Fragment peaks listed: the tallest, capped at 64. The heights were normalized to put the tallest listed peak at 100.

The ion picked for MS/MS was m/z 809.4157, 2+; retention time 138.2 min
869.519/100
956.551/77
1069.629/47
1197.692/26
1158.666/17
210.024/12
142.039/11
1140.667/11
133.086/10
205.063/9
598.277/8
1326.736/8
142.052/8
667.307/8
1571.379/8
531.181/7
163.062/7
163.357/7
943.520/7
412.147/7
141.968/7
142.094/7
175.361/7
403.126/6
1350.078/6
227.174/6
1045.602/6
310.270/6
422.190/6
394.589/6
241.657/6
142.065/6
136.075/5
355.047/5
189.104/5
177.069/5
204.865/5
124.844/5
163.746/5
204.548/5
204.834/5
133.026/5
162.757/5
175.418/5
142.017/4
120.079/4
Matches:
* M[Oxidation]GSEGALSPGGVASLLR (90%)
Modified residues: oxidation on M1; Formula: C67H116N20O24S; Mass error: -1.5 ppm; Explained intensity: 57%; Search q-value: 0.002; Neutral mass: 1616.817 Da; Specificity: one end was not made by the enzyme
Explained peaks: 177.069 a2; 205.063 b2; 227.174 int. LL; 403.126 b4-H2O; 531.181 b6-H2O; 869.519 y9; 956.551 y10; 1069.629 y11; 1140.667 y12; 1197.692 y13; 1326.736 y14

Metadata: Digest: trypsin. Mass spectrometer: Orbitrap Fusion. Fragmentation method: HCD.